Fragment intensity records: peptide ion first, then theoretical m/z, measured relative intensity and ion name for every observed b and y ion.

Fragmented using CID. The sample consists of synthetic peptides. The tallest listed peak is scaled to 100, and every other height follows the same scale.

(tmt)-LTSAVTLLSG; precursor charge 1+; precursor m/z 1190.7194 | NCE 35
1115.687 Th, 47 [b9]
1028.655 Th, 100 [b8]
915.571 Th, 63 [b7]
802.487 Th, 47 [b6]
747.425 Th, 1 [y8]
701.440 Th, 33 [b5]
602.371 Th, 22 [b4]
531.334 Th, 7 [b3]
490.287 Th, 1 [y5]
444.302 Th, 4 [b2]
343.254 Th, 1 [b1]

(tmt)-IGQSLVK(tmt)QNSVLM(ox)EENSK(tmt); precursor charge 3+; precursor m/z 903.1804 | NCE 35
1183.144 Th, 43 [y17²⁺]
1095.555 Th, 29 [y7]
1090.604 Th, 14 [y15²⁺]
1066.095 Th, 29 [b15²⁺]
982.471 Th, 14 [y6]
941.011 Th, 14 [y12²⁺]
937.053 Th, 14 [b13²⁺]
863.535 Th, 100 [b12²⁺]
835.436 Th, 29 [y5]
827.519 Th, 14 [b6]
806.993 Th, 71 [b11²⁺]
757.459 Th, 43 [b10²⁺]
713.943 Th, 29 [b9²⁺]
706.393 Th, 14 [y4]
592.892 Th, 29 [b7²⁺]
577.351 Th, 29 [y3]

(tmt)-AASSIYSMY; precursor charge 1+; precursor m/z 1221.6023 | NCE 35
1040.528 Th, 59 [b8]
909.488 Th, 100 [b7]
822.456 Th, 90 [b6]
659.393 Th, 68 [b5]
546.308 Th, 42 [b4]
459.276 Th, 15 [b3]
372.244 Th, 6 [b2]

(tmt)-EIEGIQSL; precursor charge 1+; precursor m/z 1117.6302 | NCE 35
986.536 Th, 67 [b7]
899.504 Th, 100 [b6]
771.445 Th, 95 [b5]
759.425 Th, 4 [y7]
658.361 Th, 62 [b4]
601.339 Th, 48 [b3]
472.297 Th, 18 [b2]
359.213 Th, 13 [b1]

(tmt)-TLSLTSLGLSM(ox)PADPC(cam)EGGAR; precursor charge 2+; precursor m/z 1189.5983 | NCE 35
1934.895 Th, 1 [y19]
1734.779 Th, 2 [y17]
1633.731 Th, 27 [y16]
1632.872 Th, 42 [b14]
1546.699 Th, 2 [y15]
1517.845 Th, 3 [b13]
1433.615 Th, 9 [y14]
1376.593 Th, 2 [y13]
1349.755 Th, 6 [b11]
1263.509 Th, 6 [y12]
1202.719 Th, 6 [b10]
1176.477 Th, 2 [y11]
1115.687 Th, 12 [b9]
1029.442 Th, 14 [y10]
1002.603 Th, 6 [b8]
945.582 Th, 8 [b7]
861.352 Th, 2 [y8]
832.498 Th, 5 [b6]
746.325 Th, 100 [y7]
745.466 Th, 7 [b5]
644.418 Th, 3 [b4]
531.334 Th, 3 [b3]
444.302 Th, 2 [b2]
360.199 Th, 2 [y4]

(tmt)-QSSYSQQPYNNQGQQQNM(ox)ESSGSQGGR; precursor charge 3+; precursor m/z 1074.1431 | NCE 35
1967.905 Th, 3 [b15]
1839.846 Th, 6 [b14]
1711.787 Th, 3 [b13]
1654.766 Th, 12 [b12]
1566.656 Th, 6 [y15]
1526.707 Th, 10 [b11]
1432.100 Th, 7 [y26²⁺]
1412.664 Th, 17 [b10]
1388.584 Th, 4 [y25²⁺]
1381.576 Th, 5 [y13]
1345.068 Th, 3 [y24²⁺]
1298.621 Th, 18 [b9]
1263.536 Th, 8 [y23²⁺]
1253.517 Th, 12 [y12]
1220.021 Th, 4 [y22²⁺]
1155.991 Th, 14 [y21²⁺]
1125.459 Th, 20 [y11]
1091.962 Th, 67 [y20²⁺]
1043.436 Th, 3 [y19²⁺]
1038.505 Th, 100 [b7]
1011.416 Th, 8 [y10]
961.904 Th, 25 [y18²⁺]
910.447 Th, 17 [b6]
904.882 Th, 23 [y17²⁺]
864.381 Th, 15 [y9]
847.861 Th, 25 [y16²⁺]
783.832 Th, 34 [y15²⁺]
782.388 Th, 4 [b5]
755.321 Th, 1 [y14²⁺]
735.338 Th, 23 [y8]
695.356 Th, 12 [b4]
691.292 Th, 7 [y13²⁺]
648.306 Th, 16 [y7]
627.262 Th, 1 [y12²⁺]
561.274 Th, 14 [y6]
532.293 Th, 3 [b3]
504.252 Th, 6 [y5]
417.220 Th, 2 [y4]

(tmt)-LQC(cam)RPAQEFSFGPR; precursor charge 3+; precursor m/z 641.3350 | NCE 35
1135.553 Th, 29 [y10]
1038.500 Th, 4 [y9]
967.463 Th, 7 [y8]
884.497 Th, 100 [b5]
874.443 Th, 10 [b13²⁺]
839.405 Th, 15 [y7]
825.917 Th, 71 [b12²⁺]
797.406 Th, 32 [b11²⁺]
790.375 Th, 21 [y13²⁺]
787.445 Th, 2 [b4]
726.346 Th, 7 [y12²⁺]
723.872 Th, 31 [b10²⁺]
710.362 Th, 35 [y6]
680.356 Th, 11 [b9²⁺]
631.344 Th, 13 [b3]
606.821 Th, 74 [b8²⁺]
568.280 Th, 10 [y10²⁺]
563.294 Th, 12 [y5]
542.300 Th, 9 [b7²⁺]
484.235 Th, 1 [y8²⁺]
478.271 Th, 4 [b6²⁺]
476.262 Th, 8 [y4]
471.313 Th, 22 [b2]
394.226 Th, 33 [b4²⁺]
343.254 Th, 14 [b1]
329.193 Th, 6 [y3]
272.172 Th, 3 [y2]

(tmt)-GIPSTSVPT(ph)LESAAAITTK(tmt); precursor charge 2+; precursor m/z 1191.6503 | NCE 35
1983.025 Th, 8 [y17]
1885.972 Th, 16 [y16]
1804.930 Th, 6 [b16]
1798.940 Th, 2 [y15]
1697.892 Th, 4 [y14]
1691.845 Th, 2 [b15]
1620.808 Th, 4 [b14]
1610.860 Th, 3 [y13]
1549.771 Th, 3 [b13]
1511.792 Th, 44 [y12]
1478.734 Th, 7 [b12]
1414.739 Th, 41 [y11]
1391.702 Th, 10 [b11]
1262.660 Th, 2 [b10]
1233.725 Th, 29 [y10]
1149.575 Th, 15 [b9]
1120.641 Th, 41 [y9]
1048.558 Th, 12 [y18²⁺]
991.599 Th, 31 [y8]
968.561 Th, 5 [b8]
943.490 Th, 22 [y16²⁺]
904.567 Th, 11 [y7]
899.974 Th, 5 [y15²⁺]
871.509 Th, 100 [b7]
849.450 Th, 8 [y14²⁺]
833.529 Th, 17 [y6]
805.934 Th, 9 [y13²⁺]
772.440 Th, 35 [b6]
762.492 Th, 17 [y5]
756.400 Th, 4 [y12²⁺]
707.873 Th, 2 [y11²⁺]
691.455 Th, 14 [y4]
685.408 Th, 14 [b5]
617.366 Th, 4 [y10²⁺]
584.361 Th, 6 [b4]
578.371 Th, 26 [y3]
560.824 Th, 5 [y9²⁺]
497.328 Th, 2 [b3]
477.323 Th, 11 [y2]
400.276 Th, 28 [b2]
376.276 Th, 16 [y1]

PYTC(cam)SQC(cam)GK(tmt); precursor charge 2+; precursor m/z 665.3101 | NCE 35
1232.560 Th, 2 [y8]
1069.497 Th, 47 [y7]
968.449 Th, 51 [y6]
954.344 Th, 4 [b8]
897.323 Th, 11 [b7]
808.418 Th, 74 [y5]
737.292 Th, 12 [b6]
721.386 Th, 36 [y4]
616.784 Th, 21 [y8²⁺]
609.234 Th, 12 [b5]
593.328 Th, 100 [y3]
535.252 Th, 47 [y7²⁺]
522.202 Th, 16 [b4]
484.728 Th, 5 [y6²⁺]
433.297 Th, 66 [y2]
404.713 Th, 2 [y5²⁺]
376.276 Th, 32 [y1]
362.171 Th, 17 [b3]
361.197 Th, 6 [y4²⁺]
261.123 Th, 15 [b2]

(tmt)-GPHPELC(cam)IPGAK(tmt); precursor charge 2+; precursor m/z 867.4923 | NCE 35
1447.793 Th, 3 [y11]
1358.709 Th, 8 [b11]
1350.740 Th, 2 [y10]
1287.672 Th, 5 [b10]
1230.650 Th, 1 [b9]
1213.681 Th, 59 [y9]
1133.598 Th, 37 [b8]
1116.628 Th, 4 [y8]
1020.513 Th, 20 [b7]
987.586 Th, 16 [y7]
874.502 Th, 7 [y6]
860.483 Th, 1 [b6]
747.399 Th, 19 [b5]
724.400 Th, 7 [y11²⁺]
714.471 Th, 13 [y5]
675.874 Th, 3 [y10²⁺]
618.356 Th, 1 [b4]
607.344 Th, 2 [y9²⁺]
601.387 Th, 100 [y4]
567.302 Th, 1 [b8²⁺]
558.818 Th, 2 [y8²⁺]
521.303 Th, 39 [b3]
510.760 Th, 2 [b7²⁺]
504.334 Th, 4 [y3]
494.297 Th, 2 [y7²⁺]
447.313 Th, 26 [y2]
384.244 Th, 1 [b2]
376.276 Th, 19 [y1]
287.192 Th, 6 [b1]

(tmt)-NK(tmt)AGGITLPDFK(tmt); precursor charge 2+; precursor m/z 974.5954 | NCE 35
1572.915 Th, 8 [b11]
1425.847 Th, 100 [b10]
1247.720 Th, 6 [y10]
1213.767 Th, 47 [b8]
1176.683 Th, 8 [y9]
1119.661 Th, 2 [y8]
1100.683 Th, 16 [b7]
1062.640 Th, 3 [y7]
999.635 Th, 15 [b6]
949.556 Th, 15 [y6]
886.551 Th, 8 [b5]
848.508 Th, 10 [y5]
829.530 Th, 5 [b4]
802.992 Th, 5 [y11²⁺]
786.961 Th, 2 [b11²⁺]
772.508 Th, 13 [b3]
735.424 Th, 50 [y4]
713.427 Th, 12 [b10²⁺]
701.471 Th, 10 [b2]
655.913 Th, 1 [b9²⁺]
607.387 Th, 4 [b8²⁺]
550.845 Th, 3 [b7²⁺]
523.344 Th, 90 [y2]
376.276 Th, 12 [y1]
344.213 Th, 3 [b1]